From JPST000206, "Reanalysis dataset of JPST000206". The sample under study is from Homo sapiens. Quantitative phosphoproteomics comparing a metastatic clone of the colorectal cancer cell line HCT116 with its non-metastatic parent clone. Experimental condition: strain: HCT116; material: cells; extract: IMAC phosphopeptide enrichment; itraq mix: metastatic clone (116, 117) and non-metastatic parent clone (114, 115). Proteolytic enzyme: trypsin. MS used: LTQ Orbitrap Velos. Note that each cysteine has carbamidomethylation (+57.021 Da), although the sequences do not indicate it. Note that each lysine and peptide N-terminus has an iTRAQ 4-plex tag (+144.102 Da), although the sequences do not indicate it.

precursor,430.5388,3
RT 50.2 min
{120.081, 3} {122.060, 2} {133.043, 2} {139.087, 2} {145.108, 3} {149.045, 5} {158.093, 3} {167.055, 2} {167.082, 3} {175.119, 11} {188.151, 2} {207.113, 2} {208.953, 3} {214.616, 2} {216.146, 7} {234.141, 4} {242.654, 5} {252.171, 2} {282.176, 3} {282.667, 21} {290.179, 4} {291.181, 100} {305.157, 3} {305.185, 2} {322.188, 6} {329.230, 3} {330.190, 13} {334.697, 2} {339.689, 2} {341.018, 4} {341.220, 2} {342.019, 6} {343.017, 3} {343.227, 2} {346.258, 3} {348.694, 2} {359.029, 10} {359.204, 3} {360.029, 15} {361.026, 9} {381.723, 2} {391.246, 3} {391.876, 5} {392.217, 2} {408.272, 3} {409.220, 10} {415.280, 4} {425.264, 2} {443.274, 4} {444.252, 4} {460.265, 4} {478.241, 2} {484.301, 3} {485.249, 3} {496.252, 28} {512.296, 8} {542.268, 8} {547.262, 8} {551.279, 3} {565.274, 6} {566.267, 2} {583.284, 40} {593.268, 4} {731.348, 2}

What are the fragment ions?
y(1) 175.119, y(2) 322.188, y(3) 409.220, y(4) 496.252, y(5) 583.284, b(1) 216.146, b(2) 330.190, b(3) 443.274, y(1)-NH3 158.093, y(4)-H2O 478.241, y(5)-H2O 565.274, b(3)-H2O 425.264, b(4)-H3PO4 512.296, a(1) 188.151, a(3) 415.280, immonium F 120.081, intact tag 145.108, y(5)-H2O iso1 566.267

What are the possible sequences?
* ANLS[Phospho]PSSSFR - 95%

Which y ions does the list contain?
y1, y2, y3, y4 and y5.